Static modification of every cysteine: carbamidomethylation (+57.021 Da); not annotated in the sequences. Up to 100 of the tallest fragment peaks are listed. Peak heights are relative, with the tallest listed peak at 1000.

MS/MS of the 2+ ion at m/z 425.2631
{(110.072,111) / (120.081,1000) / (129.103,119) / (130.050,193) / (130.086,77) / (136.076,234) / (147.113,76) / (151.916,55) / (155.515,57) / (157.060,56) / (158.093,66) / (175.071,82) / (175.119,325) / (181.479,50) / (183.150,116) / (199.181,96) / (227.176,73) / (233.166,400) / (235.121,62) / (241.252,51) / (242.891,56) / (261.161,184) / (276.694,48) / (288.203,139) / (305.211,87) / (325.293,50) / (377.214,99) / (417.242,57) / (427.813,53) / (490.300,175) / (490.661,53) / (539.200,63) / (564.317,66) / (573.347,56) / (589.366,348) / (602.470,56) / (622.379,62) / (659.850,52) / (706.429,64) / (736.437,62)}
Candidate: LFVLTTR 99%
Explained intensity: 52% | Bonds covered: 5 of 6 | Protein: Amino-acid acetyltransferase (argAB, Q0K982) | Residues: 443-449 | Precursor neutral mass: 848.512 Da | Residues whose order the peaks leave open: none
Marked peaks:
120.081 → imm(F)
233.166 → a2
589.366 → y5
175.119 → y1
261.161 → b2
490.300 → y4
377.214 → y3
158.093 → y1-NH3
736.437 → y6

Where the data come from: Species of origin: Cupriavidus necator H16. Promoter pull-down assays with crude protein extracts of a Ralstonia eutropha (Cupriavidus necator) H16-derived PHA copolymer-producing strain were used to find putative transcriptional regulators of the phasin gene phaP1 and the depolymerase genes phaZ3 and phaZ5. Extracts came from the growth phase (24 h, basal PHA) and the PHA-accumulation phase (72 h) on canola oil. Conditions of this sample: strain: Re2058/pCB113 (derived from H16); material: promoter pull-down eluate from crude protein extract; medium: mineral salts medium with canola oil and urea; treatment: promoter DNA pull-down. Protease used: trypsin. Instrument of acquisition: Q Exactive HF. The software merged each recognised isotope cluster into one peak at charge 1.